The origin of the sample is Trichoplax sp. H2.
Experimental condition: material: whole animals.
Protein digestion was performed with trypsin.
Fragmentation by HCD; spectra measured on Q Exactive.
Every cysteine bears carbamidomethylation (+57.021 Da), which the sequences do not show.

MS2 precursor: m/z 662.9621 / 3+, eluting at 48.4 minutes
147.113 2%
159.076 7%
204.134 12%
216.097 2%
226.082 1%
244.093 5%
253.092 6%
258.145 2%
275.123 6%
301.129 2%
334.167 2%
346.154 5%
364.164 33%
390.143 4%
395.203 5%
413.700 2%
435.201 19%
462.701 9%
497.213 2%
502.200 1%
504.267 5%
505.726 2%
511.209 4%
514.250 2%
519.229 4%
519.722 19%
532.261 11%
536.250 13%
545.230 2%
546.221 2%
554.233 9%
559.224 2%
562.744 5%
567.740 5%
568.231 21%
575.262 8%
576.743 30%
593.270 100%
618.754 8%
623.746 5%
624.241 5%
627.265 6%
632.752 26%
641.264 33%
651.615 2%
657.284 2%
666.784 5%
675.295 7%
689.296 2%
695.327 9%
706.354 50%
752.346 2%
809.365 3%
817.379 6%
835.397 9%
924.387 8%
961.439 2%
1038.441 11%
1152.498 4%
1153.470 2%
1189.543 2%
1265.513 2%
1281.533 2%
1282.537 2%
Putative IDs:
1. TGVHHYGGDNNELGTACGK (confidence 99%)
Chemical formula: C81H123N27O30S
Calculated mass: 1985.8650 Da
Error: -0.3 ppm
Bonds covered: 17 of 18
Source protein: Large ribosomal subunit protein eL30 (TRIADDRAFT_64110, B3S295)
Interpreted peaks: 147.113 y1, 204.134 y2, 364.164 y3, 435.201 y4, 536.250 y5, 593.270 y6, 706.354 y7, 835.397 y8, 159.076 b2, 258.145 b3, 395.203 b4, 532.261 b5, 695.327 b6, 752.346 b7, 809.365 b8, 924.387 b9, 462.701 b9^2, 1038.441 b10, 519.722 b10^2, 576.743 b11^2, 641.264 b12^2, 346.154 y3-18, 575.262 y6-18, 817.379 y8-18, 514.250 b5-18, 511.209 b10-17^2, 567.740 b11-18^2, 568.231 b11-17^2, 632.752 b12-17^2, 689.296 b13-17^2, 504.267 a5, 657.284 parent-17^3, 216.097 NE-28 internal, 226.082 NE-18 internal, 244.093 NE internal, 275.123 HH internal, 301.129 HY internal, 390.143 GTAC internal